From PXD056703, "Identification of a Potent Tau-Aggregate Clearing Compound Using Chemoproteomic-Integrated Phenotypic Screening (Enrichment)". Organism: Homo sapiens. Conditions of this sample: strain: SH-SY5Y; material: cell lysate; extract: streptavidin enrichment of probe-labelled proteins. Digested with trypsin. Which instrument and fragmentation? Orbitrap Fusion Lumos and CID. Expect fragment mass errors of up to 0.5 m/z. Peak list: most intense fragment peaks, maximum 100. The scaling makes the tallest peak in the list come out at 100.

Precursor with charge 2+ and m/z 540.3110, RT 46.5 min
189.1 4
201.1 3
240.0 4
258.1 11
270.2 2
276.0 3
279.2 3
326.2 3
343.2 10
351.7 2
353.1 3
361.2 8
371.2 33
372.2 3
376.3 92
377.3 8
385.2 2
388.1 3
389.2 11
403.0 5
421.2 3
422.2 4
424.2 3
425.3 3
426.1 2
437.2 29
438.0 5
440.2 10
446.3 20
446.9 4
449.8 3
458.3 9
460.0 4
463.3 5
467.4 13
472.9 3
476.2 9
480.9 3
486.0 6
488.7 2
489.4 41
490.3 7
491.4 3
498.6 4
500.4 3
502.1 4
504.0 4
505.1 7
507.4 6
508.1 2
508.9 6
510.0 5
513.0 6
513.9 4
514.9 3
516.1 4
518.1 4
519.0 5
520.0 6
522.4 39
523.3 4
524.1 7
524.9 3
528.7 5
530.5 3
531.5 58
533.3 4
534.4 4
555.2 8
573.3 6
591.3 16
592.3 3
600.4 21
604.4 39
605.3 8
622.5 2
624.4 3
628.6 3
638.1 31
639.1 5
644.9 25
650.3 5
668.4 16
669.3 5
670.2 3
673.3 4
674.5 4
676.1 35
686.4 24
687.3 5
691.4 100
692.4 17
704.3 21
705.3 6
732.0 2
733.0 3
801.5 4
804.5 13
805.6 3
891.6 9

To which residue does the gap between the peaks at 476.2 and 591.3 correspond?
Gap of 115.1 observed, consistent with residue mass 115.0 for aspartate (D).

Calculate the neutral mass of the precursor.
1078.607 Da, from (m/z − 1.00728) × 2.

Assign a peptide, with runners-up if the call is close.
1. TSSISDLK(+229.16) - confident

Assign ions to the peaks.
b2+ = 189.1, b3-H2O+ = 258.1, b3+ = 276.0, a4+ = 361.2, b4-H2O+ = 371.2, b4-H2O+ isotope = 372.2, y1+ = 376.3, y1+ isotope = 377.3, b4+ = 389.2, y6-H2O++ = 437.2, y6++ = 446.3, b5-H2O+ = 458.3, b5+ = 476.2, y2+ = 489.4, y2+ isotope = 490.3, precursor-H2O++ = 531.5, b6-H2O+ = 573.3, b6+ = 591.3, b6+ isotope = 592.3, y3+ = 604.4, y3+ isotope = 605.3, b7-H2O+ = 686.4, b7-H2O+ isotope = 687.3, y4+ = 691.4, y4+ isotope = 692.4, b7+ = 704.3, b7+ isotope = 705.3, y5+ = 804.5, y5+ isotope = 805.6, y6+ = 891.6

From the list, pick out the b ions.
b2, b3, b4, b5, b6 and b7.